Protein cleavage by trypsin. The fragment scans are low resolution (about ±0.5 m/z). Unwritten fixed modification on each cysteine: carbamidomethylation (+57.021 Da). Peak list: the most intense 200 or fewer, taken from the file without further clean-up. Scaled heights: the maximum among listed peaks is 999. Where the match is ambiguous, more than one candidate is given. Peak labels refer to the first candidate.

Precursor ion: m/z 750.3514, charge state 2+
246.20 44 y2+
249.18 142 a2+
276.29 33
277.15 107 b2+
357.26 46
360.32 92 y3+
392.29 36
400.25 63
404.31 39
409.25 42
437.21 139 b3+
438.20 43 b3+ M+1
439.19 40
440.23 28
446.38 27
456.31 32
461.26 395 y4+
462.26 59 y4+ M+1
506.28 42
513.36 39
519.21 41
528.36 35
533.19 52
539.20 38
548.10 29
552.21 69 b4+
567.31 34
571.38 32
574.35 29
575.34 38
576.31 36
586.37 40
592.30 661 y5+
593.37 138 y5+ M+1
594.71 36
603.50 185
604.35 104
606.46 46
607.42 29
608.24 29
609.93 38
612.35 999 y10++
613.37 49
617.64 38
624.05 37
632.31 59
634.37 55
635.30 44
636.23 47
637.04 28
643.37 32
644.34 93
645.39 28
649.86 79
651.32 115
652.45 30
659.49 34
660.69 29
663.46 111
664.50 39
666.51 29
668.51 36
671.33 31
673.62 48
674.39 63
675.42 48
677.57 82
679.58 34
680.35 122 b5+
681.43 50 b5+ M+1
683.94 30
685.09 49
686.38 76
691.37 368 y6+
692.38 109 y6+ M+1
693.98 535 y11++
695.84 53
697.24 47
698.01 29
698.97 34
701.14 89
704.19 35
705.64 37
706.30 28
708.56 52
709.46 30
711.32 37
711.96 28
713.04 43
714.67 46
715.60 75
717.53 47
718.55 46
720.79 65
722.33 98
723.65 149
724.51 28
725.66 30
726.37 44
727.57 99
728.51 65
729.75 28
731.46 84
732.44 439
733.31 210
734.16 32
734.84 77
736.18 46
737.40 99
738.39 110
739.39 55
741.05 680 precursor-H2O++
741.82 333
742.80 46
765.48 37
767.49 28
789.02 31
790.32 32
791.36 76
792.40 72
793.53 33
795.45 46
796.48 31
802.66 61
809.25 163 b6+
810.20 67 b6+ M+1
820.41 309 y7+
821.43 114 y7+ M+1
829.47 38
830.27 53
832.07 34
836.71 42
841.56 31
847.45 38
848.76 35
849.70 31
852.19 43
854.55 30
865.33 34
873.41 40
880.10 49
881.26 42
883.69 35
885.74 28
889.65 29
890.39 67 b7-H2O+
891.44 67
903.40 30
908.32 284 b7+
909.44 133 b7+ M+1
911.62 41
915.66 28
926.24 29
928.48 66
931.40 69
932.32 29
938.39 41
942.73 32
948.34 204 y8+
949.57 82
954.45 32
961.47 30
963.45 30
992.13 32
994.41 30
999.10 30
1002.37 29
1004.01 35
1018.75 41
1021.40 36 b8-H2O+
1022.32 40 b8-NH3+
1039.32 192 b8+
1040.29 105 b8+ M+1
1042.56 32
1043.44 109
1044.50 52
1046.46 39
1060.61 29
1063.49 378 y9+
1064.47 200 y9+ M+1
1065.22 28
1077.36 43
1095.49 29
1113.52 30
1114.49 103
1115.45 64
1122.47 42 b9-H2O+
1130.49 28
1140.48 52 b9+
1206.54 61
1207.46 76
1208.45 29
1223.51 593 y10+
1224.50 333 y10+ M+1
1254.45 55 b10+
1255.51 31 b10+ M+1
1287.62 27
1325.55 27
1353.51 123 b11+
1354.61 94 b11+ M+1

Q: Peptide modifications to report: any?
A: No.

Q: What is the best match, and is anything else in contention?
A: {"IYCDQEVMTNVK": "strong"}